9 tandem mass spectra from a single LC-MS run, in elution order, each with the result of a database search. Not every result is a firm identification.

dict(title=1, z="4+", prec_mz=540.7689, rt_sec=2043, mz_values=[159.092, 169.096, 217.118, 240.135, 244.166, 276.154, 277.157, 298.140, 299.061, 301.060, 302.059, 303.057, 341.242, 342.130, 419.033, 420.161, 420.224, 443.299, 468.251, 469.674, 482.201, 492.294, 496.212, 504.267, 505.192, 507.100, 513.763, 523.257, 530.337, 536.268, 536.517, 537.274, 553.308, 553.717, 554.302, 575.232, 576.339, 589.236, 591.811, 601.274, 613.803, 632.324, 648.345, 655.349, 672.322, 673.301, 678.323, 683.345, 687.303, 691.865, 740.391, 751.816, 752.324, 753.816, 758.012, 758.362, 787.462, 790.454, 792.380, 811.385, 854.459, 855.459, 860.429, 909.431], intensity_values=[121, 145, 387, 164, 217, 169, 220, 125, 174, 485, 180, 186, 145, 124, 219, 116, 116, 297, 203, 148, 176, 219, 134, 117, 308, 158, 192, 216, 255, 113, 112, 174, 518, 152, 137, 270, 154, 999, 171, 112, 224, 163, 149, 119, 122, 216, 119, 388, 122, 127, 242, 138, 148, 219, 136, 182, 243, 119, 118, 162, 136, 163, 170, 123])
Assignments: 443.299 = y4, 492.294 = y9++, 536.268 = precursor-H2O++++, 536.517 = precursor-NH3++++, 576.339 = y11++, 787.462 = y7
Match: S[+79.9663]ETAPAETAAPAPVEKSPAKK (40%); alternatively SET[+79.9663]APAETAAPAPVEKSPAKK (5%); alternatively SETAPAET[+79.9663]AAPAPVEKSPAKK (5%); alternatively anything else (50%)

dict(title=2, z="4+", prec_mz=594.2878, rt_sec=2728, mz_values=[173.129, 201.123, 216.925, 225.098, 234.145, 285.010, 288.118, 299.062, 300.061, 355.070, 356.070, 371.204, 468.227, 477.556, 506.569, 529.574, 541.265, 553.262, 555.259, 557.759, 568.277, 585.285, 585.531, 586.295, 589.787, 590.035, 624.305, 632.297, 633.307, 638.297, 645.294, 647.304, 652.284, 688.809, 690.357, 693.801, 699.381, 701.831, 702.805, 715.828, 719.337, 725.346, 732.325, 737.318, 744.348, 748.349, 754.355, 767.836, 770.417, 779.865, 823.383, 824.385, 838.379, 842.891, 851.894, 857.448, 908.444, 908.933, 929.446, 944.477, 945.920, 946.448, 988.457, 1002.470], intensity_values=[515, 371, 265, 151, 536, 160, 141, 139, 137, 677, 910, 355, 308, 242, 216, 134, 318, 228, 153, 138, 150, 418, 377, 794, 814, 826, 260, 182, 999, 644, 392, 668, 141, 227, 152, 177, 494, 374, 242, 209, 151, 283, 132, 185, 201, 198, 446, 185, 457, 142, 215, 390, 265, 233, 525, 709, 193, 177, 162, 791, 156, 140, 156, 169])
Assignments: -
Match: not identified

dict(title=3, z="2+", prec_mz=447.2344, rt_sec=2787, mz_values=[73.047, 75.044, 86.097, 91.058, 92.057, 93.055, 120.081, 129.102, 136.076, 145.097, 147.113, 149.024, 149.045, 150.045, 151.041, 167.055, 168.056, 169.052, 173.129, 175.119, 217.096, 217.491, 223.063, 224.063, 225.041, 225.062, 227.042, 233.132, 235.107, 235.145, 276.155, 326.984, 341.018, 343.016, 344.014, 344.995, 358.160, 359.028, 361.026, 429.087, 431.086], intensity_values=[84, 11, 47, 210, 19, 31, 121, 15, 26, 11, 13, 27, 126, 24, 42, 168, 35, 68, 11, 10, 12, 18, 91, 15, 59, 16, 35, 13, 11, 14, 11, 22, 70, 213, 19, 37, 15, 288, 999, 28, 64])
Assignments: -
Match: none found

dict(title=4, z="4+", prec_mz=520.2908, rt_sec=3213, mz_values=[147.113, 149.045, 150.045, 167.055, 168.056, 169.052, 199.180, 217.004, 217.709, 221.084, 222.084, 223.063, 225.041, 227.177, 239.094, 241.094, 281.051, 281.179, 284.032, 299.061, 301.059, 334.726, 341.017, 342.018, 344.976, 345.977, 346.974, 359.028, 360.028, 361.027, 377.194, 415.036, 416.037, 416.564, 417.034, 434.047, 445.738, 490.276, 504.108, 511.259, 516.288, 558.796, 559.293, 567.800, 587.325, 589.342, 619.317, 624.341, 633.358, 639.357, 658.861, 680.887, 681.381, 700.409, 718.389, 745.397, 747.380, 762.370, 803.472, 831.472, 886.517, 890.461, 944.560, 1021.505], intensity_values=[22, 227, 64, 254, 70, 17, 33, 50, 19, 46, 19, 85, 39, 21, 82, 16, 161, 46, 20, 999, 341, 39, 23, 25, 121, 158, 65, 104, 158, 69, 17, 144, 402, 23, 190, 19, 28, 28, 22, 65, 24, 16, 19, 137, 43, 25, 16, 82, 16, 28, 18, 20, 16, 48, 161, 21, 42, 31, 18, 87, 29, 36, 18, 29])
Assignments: 490.276 = b5, 516.288 = y4, 587.325 = y5, 589.342 = b6, 718.389 = b7, 803.472 = a8, 831.472 = b8
Match: SVVGFVELTIFPTVANLNR selected as M+2 (25%); alternatively SVVGFVELTIFPTVAN[+0.9840]LNR selected as M+1 (5%); alternatively SVVGFVELTIFPTVANLN[+0.9840]R selected as M+1 (5%); alternatively anything else (65%)

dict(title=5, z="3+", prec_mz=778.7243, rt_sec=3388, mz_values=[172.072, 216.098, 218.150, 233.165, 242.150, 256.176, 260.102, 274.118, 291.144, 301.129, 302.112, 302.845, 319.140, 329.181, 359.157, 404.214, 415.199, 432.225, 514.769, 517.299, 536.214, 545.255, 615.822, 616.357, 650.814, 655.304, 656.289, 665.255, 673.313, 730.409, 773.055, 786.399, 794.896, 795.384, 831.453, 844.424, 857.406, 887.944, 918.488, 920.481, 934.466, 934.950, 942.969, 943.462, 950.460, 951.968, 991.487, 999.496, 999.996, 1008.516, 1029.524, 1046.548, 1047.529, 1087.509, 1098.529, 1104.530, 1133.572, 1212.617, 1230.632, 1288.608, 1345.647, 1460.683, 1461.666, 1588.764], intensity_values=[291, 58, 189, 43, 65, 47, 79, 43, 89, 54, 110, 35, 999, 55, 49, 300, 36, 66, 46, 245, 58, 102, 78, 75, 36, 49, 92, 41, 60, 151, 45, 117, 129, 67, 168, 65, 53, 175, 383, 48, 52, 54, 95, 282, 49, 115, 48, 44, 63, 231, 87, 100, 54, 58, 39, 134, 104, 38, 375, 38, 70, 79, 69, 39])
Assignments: 172.072 = b2, 216.098 = internal QS, 218.150 = y2, 242.150 = internal IQ, 291.144 = a3, 301.129 = b3-H2O, 302.112 = b3-NH3, 319.140 = b3, 329.181 = y3-H2O, 359.157 = internal KDD, 404.214 = y4, 415.199 = b4-NH3, 432.225 = b4, 514.769 = y10-H2O++, 517.299 = y5, 615.822 = y12++, 616.357 = y6, 730.409 = y7, 773.055 = precursor-NH3+++, 794.896 = y15++, 831.453 = y8, 844.424 = y16++, 887.944 = y17++, 918.488 = y9, 942.969 = y18-H2O++, 943.462 = y18-NH3++, 951.968 = y18++, 999.496 = y19-H2O++, 999.996 = y19-NH3++, 1008.516 = y19++, 1029.524 = y10-NH3, 1046.548 = y10, 1087.509 = b10-NH3, 1104.530 = b10, 1133.572 = y11, 1212.617 = y12-H2O, 1230.632 = y12, 1288.608 = b12, 1345.647 = y13, 1460.683 = y14, 1588.764 = y15
Match: NGFIQSVKDDPSQSTNVLGEAK (75%); alternatively anything else (25%)

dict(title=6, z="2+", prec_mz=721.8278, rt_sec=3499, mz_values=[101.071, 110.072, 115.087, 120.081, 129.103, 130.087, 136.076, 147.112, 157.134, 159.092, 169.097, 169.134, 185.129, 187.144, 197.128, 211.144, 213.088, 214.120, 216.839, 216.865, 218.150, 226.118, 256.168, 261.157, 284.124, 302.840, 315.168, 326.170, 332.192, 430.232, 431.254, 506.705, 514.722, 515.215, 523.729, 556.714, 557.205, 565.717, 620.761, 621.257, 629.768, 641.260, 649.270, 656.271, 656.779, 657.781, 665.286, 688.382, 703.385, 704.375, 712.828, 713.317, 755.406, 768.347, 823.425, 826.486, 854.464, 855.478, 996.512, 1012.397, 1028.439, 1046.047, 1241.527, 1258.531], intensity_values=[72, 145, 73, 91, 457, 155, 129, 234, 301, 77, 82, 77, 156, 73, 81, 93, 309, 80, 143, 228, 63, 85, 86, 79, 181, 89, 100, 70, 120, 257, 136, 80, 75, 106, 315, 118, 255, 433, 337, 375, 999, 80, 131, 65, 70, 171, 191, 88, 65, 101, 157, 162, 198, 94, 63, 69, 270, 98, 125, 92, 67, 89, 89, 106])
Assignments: 129.103 = y1-H2O, 130.087 = y1-NH3, 136.076 = immonium Y, 147.112 = y1, 157.134 = a2, 169.097 = internal AP, 185.129 = b2, 213.088 = internal PD, 261.157 = y2, 284.124 = internal APD, 315.168 = y3-NH3, 332.192 = y3, 514.722 = y9-H2O++, 515.215 = y9-NH3++, 523.729 = y9++, 620.761 = y11-H2O++, 621.257 = y11-NH3++, 629.768 = y11++, 656.271 = y12-H2O++, 656.779 = y12-NH3++, 665.286 = y12++, 712.828 = precursor-H2O++, 713.317 = precursor-NH3++, 768.347 = y7, 1012.397 = b9, 1028.439 = y9-H2O, 1258.531 = y11
Match: LAPDYDALDVANK + a calcium ion in place of two protons (+37.947 Da) (site open) (90%)
Source protein: Large ribosomal subunit protein uL23 (Rpl23a, P62751)

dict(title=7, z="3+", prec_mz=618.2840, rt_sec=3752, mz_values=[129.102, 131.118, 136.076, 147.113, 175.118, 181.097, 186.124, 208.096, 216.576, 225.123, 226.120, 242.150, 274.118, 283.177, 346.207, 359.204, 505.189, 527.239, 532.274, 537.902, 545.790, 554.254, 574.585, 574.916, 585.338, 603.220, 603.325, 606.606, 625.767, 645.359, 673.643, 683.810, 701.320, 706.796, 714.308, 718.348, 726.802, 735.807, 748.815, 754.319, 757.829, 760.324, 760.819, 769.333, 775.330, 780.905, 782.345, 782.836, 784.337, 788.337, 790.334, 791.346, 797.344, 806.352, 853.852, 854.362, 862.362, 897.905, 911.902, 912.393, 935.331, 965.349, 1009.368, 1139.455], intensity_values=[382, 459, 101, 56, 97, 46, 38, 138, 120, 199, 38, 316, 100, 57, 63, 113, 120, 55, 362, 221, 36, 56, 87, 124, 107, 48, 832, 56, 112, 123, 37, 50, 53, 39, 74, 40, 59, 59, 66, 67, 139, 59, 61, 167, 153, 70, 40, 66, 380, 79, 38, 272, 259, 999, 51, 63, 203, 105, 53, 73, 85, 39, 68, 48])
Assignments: 175.118 = y1, 225.123 = b2-NH3, 242.150 = b2, 359.204 = y3, 537.902 = y15+++, 603.325 = y5, 714.308 = y13++, 748.815 = y14-H2O++, 757.829 = y14++, 797.344 = y15-H2O++, 806.352 = y15++
Match: LQPSSSPETGLDPFPSR with a calcium ion in place of two protons (+37.947 Da) (unlocalised) (40%); alternatively anything else (60%)

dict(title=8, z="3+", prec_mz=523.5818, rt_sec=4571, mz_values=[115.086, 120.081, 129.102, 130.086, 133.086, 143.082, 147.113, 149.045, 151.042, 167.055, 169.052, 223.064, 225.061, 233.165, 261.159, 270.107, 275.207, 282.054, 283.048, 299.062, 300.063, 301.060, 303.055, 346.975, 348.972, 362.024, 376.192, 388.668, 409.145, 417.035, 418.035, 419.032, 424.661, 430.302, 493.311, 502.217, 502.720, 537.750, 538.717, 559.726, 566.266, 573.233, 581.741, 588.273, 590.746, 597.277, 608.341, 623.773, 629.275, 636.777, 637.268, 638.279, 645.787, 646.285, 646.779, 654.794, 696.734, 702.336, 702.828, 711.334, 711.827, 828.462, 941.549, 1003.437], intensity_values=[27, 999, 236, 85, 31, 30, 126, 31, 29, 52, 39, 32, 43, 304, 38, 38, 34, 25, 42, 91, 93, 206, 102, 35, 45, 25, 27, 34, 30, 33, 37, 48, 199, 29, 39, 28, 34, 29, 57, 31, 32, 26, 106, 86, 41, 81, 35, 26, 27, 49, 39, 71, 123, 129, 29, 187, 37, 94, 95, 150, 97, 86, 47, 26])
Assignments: 120.081 = immonium F, 129.102 = y1-H2O, 130.086 = y1-NH3, 147.113 = y1, 233.165 = a2, 261.159 = b2, 275.207 = y2, 376.192 = b3, 493.311 = y4, 502.720 = y8-NH3++, 537.750 = y9-H2O++, 588.273 = y10-H2O++, 597.277 = y10++, 608.341 = y5, 645.787 = y11-H2O++, 646.285 = y11-NH3++, 654.794 = y11++, 702.336 = y12-H2O++, 702.828 = y12-NH3++, 711.334 = y12++, 711.827 = b12++, 1003.437 = y8-H2O
Match: FLDTAFDLDAFKK + a calcium ion in place of two protons (+37.947 Da) (site open) (90%)
Source protein: 2-oxoglutarate dehydrogenase complex component E1 (Ogdh, Q60597)

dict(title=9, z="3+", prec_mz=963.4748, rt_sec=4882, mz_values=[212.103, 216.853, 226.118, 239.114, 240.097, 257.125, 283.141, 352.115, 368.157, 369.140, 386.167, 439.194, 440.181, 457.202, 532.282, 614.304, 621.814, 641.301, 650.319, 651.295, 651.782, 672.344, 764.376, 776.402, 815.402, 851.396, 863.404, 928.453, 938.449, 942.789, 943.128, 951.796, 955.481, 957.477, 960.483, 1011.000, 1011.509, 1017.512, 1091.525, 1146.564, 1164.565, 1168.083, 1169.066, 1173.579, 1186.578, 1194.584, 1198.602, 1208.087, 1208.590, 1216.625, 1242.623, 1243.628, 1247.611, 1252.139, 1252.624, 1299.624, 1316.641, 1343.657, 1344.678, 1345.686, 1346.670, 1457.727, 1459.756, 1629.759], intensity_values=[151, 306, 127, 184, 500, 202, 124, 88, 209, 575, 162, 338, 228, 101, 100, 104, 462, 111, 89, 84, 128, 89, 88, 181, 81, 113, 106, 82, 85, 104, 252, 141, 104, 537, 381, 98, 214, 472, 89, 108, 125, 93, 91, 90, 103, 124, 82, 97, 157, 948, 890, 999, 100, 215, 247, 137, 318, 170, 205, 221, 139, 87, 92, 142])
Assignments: 226.118 = internal PQ, 239.114 = b2-H2O, 240.097 = b2-NH3, 257.125 = b2, 283.141 = internal PQG, 368.157 = b3-H2O, 369.140 = b3-NH3, 386.167 = b3, 439.194 = b4-H2O, 440.181 = b4-NH3, 457.202 = b4, 532.282 = y4, 621.814 = y11++, 641.301 = b6, 672.344 = y12++, 776.402 = y6, 851.396 = b8-NH3, 957.477 = precursor-H2O+++, 960.483 = y8, 1011.000 = y18++, 1011.509 = y18++ iso1, 1017.512 = y9, 1168.083 = y21++, 1208.087 = y22-NH3++, 1208.590 = y22-NH3++ iso1, 1216.625 = y22++, 1242.623 = y11, 1243.628 = y23-NH3++, 1252.139 = y23++, 1316.641 = y24++, 1343.657 = y12, 1629.759 = b15-NH3
Match: QQEAPSNLSVNELLTPQGPSPFTQQR, carrying a sodium ion in place of a proton (+21.982 Da) at an undetermined site (40%); alternatively anything else (60%)

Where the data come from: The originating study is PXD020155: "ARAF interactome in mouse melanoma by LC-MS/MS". Sample species: Mus musculus. Sample conditions: strain: NRAS-mutated mouse melanoma cells; material: cultured melanoma cells; medium: HAM F-12 with 10% fetal bovine serum; extract: anti-ARAF immunoprecipitation, on-bead tryptic digest. Digestion of the proteins employed trypsin. Spectra were recorded on Q Exactive HF-X using HCD fragmentation.